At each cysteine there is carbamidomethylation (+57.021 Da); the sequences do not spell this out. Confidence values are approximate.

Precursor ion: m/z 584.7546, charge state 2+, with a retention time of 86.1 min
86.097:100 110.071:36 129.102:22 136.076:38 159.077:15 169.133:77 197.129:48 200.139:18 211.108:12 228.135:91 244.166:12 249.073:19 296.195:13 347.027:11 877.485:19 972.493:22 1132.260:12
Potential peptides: {"ASELFDVSADD": "weak"}
Explained peaks: 86.097 imm(L/I) | 159.077 b2 | 249.073 y2

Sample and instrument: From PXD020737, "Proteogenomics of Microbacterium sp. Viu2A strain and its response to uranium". The sample was prepared from Microbacterium sp. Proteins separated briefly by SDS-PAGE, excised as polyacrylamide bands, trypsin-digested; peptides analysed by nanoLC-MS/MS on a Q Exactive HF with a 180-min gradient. Conditions of this sample: strain: Viu2A. Protein digestion was performed with trypsin. The measurements were made on Q Exactive HF.